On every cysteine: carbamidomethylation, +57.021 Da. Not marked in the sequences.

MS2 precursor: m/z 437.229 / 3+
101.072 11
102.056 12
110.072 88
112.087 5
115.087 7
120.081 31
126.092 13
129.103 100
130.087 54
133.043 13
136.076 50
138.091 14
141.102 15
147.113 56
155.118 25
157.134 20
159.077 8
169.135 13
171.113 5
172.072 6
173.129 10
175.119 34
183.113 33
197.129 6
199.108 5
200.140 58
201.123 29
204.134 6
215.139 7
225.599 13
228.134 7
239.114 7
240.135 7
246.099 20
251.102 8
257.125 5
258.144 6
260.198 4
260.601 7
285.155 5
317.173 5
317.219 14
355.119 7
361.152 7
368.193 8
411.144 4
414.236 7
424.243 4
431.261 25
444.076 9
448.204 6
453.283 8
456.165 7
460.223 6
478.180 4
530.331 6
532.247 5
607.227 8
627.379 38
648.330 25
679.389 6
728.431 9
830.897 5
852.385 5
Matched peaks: y1-H2O at 129.103 | immonium H at 110.072 | a2 at 200.140 | y1 at 147.113 | y1-NH3 at 130.087 | y6 at 627.379 | y4 at 431.261 | y3 at 317.219 | immonium C(cam) at 133.043 | y7 at 728.431 | PVNG internal at 368.193 | b2 at 228.134 | GCH internal at 355.119 | y4-NH3 at 414.236 | GCHT internal at 456.165 | y5 at 530.331 | b3 at 285.155 | y8-H2O++ at 424.243 | y2 at 260.198
Top hit: NLGCHTPVNGLK, secure, 99%
PTMs: only the fixed ones
Explained intensity: 49%
Cleavages seen: 9 of 11
Protein match: DUF4015 domain-containing protein (HMPREF9195_00373, A0AA87NNQ7)

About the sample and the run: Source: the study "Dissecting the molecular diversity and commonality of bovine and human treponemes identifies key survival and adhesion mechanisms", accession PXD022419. Conditions of this sample: material: cell pellet. The peptides result from digestion with trypsin. Analysis was carried out on Q Exactive.